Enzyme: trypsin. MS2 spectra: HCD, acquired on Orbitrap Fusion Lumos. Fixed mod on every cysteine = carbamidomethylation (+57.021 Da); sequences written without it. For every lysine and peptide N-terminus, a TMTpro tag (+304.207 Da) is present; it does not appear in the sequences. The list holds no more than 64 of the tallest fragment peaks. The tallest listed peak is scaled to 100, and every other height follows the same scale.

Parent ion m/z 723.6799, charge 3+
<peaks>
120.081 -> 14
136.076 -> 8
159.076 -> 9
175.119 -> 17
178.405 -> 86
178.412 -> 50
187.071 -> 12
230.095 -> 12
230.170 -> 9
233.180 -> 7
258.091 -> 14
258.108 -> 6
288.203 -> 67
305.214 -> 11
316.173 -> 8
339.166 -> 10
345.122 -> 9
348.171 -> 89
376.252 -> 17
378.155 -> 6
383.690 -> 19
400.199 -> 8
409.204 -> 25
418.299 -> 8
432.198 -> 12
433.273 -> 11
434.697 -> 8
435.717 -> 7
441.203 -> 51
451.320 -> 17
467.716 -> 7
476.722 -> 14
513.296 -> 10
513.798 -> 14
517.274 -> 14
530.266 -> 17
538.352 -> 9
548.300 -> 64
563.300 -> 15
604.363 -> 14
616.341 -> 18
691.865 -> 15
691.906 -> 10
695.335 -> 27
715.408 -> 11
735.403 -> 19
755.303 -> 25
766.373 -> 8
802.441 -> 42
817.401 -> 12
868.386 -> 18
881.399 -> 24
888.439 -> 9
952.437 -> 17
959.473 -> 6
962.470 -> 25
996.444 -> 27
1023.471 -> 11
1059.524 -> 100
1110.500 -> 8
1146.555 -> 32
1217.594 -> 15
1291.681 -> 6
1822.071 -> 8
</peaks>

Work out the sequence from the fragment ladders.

Precursor record: m/z 723.6799 | charge 3+ | neutral mass 2168.018 Da.

Take water plus a proton (19.018) as the start and read the y series from the C-terminus:
y1 175.119: +156.101 = R
y2 288.203: +113.084 = L/I
y4 517.274: +229.071 = possibly D + N (order not shown)
y5 616.341: +99.067 = V
y6 715.408: +99.067 = V
y7 802.441: +87.033 = S
y8 962.470: +160.029 = C(+57.02)
y9 1059.524: +97.054 = P
y10 1146.555: +87.031 = S
y11 1217.594: +71.039 = A
Step from the final y ion to the whole peptide (MH+): 951.43 = a stretch of undetermined residues

b ladder, read from the N-terminal end, beginning with a proton (1.007):
b1 376.252: +375.245 = A with the terminal +304.21
b2 433.273: +57.021 = G
b3 548.300: +115.027 = D
b4 695.335: +147.035 = M(+15.99)
b5 766.373: +71.038 = A
b6 881.399: +115.026 = D
b7 952.437: +71.038 = A
b8 1023.471: +71.034 = A
b9 1110.500: +87.029 = S

Reading, N- to C-terminus: AGDM[Oxidation]ADAASPCSVV(229.071 Da)LR (unresolved stretches are given as masses). Each L may be isoleucine.

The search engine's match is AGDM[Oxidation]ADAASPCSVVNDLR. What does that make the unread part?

ND accounts for the 229.071 gap (calc. 229.070).
The whole peptide comes to 2168.016 Da, against 2168.018 measured.

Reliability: firm
Explained peaks:
y1 175.119
y2 288.203
y4 517.274
y5 616.341
y6 715.408
y7 802.441
y8 962.470
y9 1059.524
y9^2+ 530.266
y10 1146.555
y11 1217.594
b1 376.252
b2 433.273
b3 548.300
b4 695.335
b5 766.373
b6 881.399
b7 952.437
b8 1023.471
b9 1110.500
b6-CH4SO 817.401
b7-CH4SO 888.439
b8-CH4SO 959.473
internal-AS 159.076
internal-AD 187.071
internal-PC-CO 230.095
internal-PC 258.091
internal-ADA 258.108
internal-SPC 345.122
whole tag 305.214